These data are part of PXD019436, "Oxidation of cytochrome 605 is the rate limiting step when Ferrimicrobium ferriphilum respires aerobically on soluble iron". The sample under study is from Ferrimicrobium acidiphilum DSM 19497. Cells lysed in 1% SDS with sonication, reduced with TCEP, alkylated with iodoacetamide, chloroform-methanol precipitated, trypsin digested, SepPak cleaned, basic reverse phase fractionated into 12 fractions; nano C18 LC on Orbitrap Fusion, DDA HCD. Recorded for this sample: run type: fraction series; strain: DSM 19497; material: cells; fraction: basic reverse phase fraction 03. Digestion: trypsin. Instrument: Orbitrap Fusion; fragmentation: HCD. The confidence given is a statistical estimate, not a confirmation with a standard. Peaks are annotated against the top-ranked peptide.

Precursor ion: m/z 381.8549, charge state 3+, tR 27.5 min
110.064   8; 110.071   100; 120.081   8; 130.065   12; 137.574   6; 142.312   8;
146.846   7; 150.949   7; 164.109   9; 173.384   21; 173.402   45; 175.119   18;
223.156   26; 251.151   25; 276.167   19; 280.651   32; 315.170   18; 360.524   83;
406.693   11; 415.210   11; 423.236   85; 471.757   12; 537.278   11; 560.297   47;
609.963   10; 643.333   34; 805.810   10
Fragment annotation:
  110.071 imm. H
  120.081 imm. F
  175.119 y1
  223.156 a2
  251.151 b2
  276.167 y2
  280.651 y4 2+
  360.524 parent-CH4SO 3+
  423.236 y3
  560.297 y4
  643.333 y5-CH4SO
Proposed peptides:
1. HLWM[Oxidation]HFTR, 0.99
Elemental formula: C53H74N16O11S | Error: -1.3 ppm | Explained intensity: 70% | Bond coverage: 5 of 7 | Organism: Ferrimicrobium acidiphilum | Order not shown by the fragments: H1-L2, W3-M4